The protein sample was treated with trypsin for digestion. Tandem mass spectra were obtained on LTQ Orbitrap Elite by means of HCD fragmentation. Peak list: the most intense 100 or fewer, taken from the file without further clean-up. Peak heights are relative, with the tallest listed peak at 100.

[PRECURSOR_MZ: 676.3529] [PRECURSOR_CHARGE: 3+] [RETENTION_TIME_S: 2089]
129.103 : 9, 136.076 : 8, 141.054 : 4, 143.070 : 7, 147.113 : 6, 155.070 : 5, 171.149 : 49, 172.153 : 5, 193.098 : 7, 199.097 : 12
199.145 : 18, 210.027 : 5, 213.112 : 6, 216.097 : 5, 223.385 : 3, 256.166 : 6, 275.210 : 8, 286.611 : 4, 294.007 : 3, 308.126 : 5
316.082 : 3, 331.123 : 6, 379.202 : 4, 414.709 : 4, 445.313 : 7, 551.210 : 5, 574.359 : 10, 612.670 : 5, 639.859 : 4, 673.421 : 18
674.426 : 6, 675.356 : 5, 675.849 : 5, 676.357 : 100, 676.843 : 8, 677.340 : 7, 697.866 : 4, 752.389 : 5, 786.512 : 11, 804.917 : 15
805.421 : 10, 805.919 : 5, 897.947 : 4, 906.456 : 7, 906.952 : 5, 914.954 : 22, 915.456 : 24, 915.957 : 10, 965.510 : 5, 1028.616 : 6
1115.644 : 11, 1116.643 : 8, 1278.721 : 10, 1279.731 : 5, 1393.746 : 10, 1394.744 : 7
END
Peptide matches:
- VVGYSQDYSNQIVEAVKK (0.99)
Chemical formula: C90H143N23O30
Calculated monoisotopic mass: 2026.0371 Da
Matched intensity: 78%
Bond coverage: 13 of 17
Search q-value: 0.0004
Precursor neutral mass: 2026.037 Da
Stretches of unproven order: S5-Q6, N10-Q11, A15-V16
Matched peaks:
| m/z | ion |
|---|---|
| 129.103 | y1-H2O |
| 136.076 | imm. Y |
| 147.113 | y1 |
| 171.149 | a2 |
| 172.153 | a2 M+1 |
| 199.145 | b2 |
| 216.097 | internal SQ |
| 256.166 | b3 |
| 275.210 | y2 |
| 308.126 | internal GYS |
| 445.313 | y4 |
| 574.359 | y5 |
| 639.859 | y11++ |
| 673.421 | y6 |
| 674.426 | y6 M+1 |
| 676.357 | prec+++ |
| 752.389 | y13-H2O++ |
| 786.512 | y7 |
| 804.917 | y14++ |
| 805.421 | y14++ M+1 |
| 805.919 | y14++ M+2 |
| 906.456 | y16-NH3++ |
| 906.952 | y16-NH3++ M+1 |
| 914.954 | y16++ |
| 915.456 | y16++ M+1 |
| 915.957 | y16++ M+2 |
| 1028.616 | y9 |
| 1115.644 | y10 |
| 1116.643 | y10 M+1 |
| 1278.721 | y11 |
| 1279.731 | y11 M+1 |
| 1393.746 | y12 |
| 1394.744 | y12 M+1 |